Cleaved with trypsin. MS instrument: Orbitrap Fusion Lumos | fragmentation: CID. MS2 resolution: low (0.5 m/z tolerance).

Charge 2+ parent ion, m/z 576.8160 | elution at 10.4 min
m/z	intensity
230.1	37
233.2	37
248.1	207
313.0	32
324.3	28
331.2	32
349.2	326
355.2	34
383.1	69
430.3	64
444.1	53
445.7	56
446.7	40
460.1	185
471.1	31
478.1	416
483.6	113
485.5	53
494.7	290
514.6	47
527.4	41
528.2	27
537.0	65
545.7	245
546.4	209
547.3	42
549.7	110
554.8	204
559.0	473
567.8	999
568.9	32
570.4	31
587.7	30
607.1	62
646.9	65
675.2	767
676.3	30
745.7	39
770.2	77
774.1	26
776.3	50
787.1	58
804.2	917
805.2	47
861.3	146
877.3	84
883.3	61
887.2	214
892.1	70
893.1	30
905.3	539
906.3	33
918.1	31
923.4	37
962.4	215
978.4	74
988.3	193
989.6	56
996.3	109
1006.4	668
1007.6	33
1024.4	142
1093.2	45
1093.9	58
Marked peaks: 248.1: y2, 349.2: y3, 355.2: a3, 383.1: b3, 460.1: y4-18, 478.1: y4, 567.8: precursor-18^2+, 607.1: y5, 675.2: b5, 676.3: b5 13C, 770.2: y6, 776.3: a6, 804.2: b6, 805.2: b6 13C, 877.3: a7, 883.3: y7, 887.2: b7-18, 905.3: b7, 906.3: b7 13C, 988.3: b8-18, 996.3: y8, 1006.4: b8, 1007.6: b8 13C
Candidate peptides:
- RLLYEETTK: very strong
Mass error: -1.0 ppm
Bonds covered: 8 of 8
Residues the ladder does not order: none